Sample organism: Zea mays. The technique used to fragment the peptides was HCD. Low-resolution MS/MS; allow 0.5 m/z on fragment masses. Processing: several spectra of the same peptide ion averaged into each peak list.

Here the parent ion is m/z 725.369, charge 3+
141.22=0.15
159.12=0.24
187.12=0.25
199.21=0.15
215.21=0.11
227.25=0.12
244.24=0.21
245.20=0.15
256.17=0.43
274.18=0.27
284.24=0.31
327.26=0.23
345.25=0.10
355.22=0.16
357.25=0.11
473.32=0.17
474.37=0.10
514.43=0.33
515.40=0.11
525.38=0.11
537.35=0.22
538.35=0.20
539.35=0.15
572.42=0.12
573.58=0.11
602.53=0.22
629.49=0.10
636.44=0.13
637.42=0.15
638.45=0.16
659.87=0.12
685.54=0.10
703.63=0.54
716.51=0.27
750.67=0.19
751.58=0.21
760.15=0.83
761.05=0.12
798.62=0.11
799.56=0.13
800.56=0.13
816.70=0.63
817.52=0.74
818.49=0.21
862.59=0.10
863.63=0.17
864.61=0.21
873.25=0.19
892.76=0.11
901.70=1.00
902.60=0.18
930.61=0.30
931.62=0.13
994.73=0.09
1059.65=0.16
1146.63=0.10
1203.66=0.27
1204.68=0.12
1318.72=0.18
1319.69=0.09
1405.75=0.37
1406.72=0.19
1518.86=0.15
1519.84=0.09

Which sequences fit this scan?
1. ADSVGLILSDGSEITSDNRPK	secure, 99%

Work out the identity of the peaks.
a2 (159.12), b2 (187.12), y2-NH3 (227.25), y2 (244.24), b3-H2O (256.17), b3 (274.18), a4 (345.25), b4-H2O (355.22), y4 (514.43), y4 M+1 (515.40), b6-H2O (525.38), y11++ (602.53), y5 (629.49), b7-H2O (638.45), y12++ (659.87), y13++ (703.63), y6 (716.51), y14++ (760.15), y7-H2O (799.56), y7-NH3 (800.56), y15++ (816.70), y7 (817.52), y7 M+1 (818.49), y16++ (873.25), y17++ (901.70), y8 (930.61), y8 M+1 (931.62), y19++ (994.73), y9 (1059.65), y10 (1146.63), y11 (1203.66), y11 M+1 (1204.68), y12 (1318.72), y12 M+1 (1319.69), y13 (1405.75), y13 M+1 (1406.72), y14 (1518.86), y14 M+1 (1519.84)

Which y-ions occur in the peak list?
y2, y4, y5, y6, y7, y8, y9, y10, y11, y12, y13, y14, y15, y16, y17 and y19.

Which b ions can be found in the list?
b2 and b3.